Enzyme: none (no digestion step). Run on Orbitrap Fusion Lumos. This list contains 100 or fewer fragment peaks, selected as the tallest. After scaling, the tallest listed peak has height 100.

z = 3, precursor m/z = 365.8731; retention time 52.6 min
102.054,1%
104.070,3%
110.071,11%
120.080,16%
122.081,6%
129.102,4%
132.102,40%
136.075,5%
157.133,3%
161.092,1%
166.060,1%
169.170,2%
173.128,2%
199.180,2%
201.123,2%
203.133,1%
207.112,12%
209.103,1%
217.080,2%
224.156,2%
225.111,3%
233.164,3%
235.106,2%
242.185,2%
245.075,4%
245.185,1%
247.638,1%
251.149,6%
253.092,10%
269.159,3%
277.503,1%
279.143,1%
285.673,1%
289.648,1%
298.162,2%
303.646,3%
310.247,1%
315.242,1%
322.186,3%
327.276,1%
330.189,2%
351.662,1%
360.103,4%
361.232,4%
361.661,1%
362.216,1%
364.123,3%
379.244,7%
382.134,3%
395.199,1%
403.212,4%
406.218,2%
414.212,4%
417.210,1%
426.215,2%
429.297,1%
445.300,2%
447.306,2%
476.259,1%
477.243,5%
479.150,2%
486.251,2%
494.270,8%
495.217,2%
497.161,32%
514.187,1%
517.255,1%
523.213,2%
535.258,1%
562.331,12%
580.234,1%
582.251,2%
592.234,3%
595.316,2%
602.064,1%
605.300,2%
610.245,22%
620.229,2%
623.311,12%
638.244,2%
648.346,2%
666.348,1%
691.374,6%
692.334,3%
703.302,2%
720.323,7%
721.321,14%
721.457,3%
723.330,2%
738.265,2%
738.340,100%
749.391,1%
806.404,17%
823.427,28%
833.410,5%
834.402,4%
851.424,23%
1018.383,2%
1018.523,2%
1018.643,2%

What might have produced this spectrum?
KLHDEDLLL - almost certain, 99%

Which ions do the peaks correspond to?
102.054 imm(E), 110.071 imm(H), 132.102 y1, 217.080 int(DE-CO), 242.185 b2, 245.075 int(DE), 245.185 y2, 247.638 b4++, 251.149 int(LH), 253.092 int(HD), 303.646 b5-NH3++, 360.103 int(DED), 361.232 b3-H2O, 362.216 b3-NH3, 364.123 int(HDE-H2O), 379.244 b3, 382.134 int(HDE), 417.210 b7-H2O++, 426.215 b7++, 476.259 b4-H2O, 477.243 b4-NH3, 494.270 b4, 495.217 int(LHDE), 497.161 int(HDED), 595.316 a5, 605.300 b5-H2O, 623.311 b5, 720.323 b6-H2O, 738.340 b6, 823.427 a7, 833.410 b7-H2O, 834.402 b7-NH3, 851.424 b7

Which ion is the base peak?
The ion observed at m/z 738.340 is b6. It represents the first 6 residues (KLHDED), charge 1+.

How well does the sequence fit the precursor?
Calculation gives m/z 365.8730, hence an error of +0.3 ppm.

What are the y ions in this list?
y1 and y2.

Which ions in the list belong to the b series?
b2, b3, b4, b5, b6 and b7.